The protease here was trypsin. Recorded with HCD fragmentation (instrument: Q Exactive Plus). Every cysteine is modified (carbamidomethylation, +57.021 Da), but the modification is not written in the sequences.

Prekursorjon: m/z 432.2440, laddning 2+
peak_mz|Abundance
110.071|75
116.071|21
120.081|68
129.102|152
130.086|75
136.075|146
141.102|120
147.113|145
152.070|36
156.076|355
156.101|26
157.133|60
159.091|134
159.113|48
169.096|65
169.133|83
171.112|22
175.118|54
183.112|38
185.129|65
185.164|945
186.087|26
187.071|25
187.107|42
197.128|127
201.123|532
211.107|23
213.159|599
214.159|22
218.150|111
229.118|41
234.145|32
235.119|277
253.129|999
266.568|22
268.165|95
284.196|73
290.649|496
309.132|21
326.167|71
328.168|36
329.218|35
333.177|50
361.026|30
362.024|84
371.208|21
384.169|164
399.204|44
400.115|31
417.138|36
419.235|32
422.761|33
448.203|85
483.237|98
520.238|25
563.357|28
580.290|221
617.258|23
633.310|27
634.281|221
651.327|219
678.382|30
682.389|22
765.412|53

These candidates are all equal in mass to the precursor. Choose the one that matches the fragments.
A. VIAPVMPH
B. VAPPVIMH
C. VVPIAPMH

The answer is VIAPVMPH, option A.

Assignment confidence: 99%
Peak identities: 253.129 [y2], 185.164 [a2], 213.159 [b2], 290.649 [y5^2+], 156.076 [y1], 235.119 [y2-H2O], 580.290 [y5], 651.327 [y6], 384.169 [y3], 197.128 [internal-PV], 141.102 [internal-AP-CO], 483.237 [y4], 268.165 [internal-APV], 169.133 [internal-PV-CO], 110.071 [H immonium], 284.196 [b3], 326.167 [y6^2+], 185.129 [internal-IA], 169.096 [internal-AP], 157.133 [internal-IA-CO], 399.204 [internal-APVM], 328.168 [internal-PVM]